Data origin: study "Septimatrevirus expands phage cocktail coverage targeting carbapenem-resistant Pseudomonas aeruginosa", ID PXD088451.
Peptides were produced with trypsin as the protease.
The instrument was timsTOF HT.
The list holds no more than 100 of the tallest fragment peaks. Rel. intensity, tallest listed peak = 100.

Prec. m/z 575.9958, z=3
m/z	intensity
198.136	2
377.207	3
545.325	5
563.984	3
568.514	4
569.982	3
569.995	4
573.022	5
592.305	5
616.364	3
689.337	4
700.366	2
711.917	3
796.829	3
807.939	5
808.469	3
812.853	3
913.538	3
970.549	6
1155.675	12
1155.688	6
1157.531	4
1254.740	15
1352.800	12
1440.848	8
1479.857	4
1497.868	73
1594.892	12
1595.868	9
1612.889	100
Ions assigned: 545.33 is y5+, 616.36 is y6+ +A, 913.54 is y9+ +PSL, 970.55 is y10+ +G, 1155.68 is y11+ +K(+57.02), 1254.74 is y12+ +V, 1440.85 is y14+ +SV, 1497.87 is y15+ +G, 1612.89 is y16+ +D, 711.92 is y14-H2O++, 1479.86 is y15-H2O+, 1594.89 is y16-H2O+, 1595.87 is y16-NH3+, 570.00 is precursor-H2O+++
Best match: IDGSVVK(+57.02)GPSLADLVAK (0.90)
Mods: carbamidomethylation on K7
Calculated mass: 1724.9673 Da
Precursor mass error: -1.0 ppm
Share of listed intensity explained: 79%
Bond coverage: 9 of 16
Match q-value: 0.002
Order not shown by the fragments: S4-V5, P9-L11, D13-K17